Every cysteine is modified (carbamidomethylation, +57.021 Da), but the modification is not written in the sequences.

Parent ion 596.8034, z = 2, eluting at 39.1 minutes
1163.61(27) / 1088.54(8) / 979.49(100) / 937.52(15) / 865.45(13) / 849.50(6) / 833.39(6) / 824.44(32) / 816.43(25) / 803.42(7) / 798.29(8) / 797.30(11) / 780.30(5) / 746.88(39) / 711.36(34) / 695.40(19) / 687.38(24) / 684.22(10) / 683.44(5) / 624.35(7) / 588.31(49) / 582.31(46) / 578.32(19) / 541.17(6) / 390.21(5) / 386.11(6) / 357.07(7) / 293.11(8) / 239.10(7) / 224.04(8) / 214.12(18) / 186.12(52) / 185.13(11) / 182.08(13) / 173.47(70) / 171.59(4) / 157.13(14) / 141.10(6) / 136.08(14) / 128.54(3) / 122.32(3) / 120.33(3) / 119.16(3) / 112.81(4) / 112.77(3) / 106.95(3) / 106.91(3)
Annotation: 390.21 is y3, 588.31 is y5, 687.38 is y6, 816.43 is y7, 979.49 is y8, 214.12 is b2, 186.12 is a2, 136.08 is imm. Y
Top candidate: NVYEVPTGWK [99%]
Modifications: none
Elemental formula: C56H81N13O16
Calculated mass: 1191.5924 Da
Bond coverage: 5 of 9
Species: Schizosaccharomyces japonicus
Measured neutral mass: 1191.592 Da
Order not fixed by the main ion series: N1-V2, P6-T7, G8-K10

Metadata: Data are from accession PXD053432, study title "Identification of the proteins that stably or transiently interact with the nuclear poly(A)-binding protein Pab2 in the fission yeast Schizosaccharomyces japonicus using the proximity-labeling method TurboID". Organism(s): Schizosaccharomyces japonicus. Sample details: material: vegetative cells; genotype: parental strain (untagged); treatment: no bait (parental control); extract: streptavidin enrichment of biotinylated proteins. Proteolysis was carried out with trypsin. Recorded with HCD fragmentation (instrument: Orbitrap Fusion).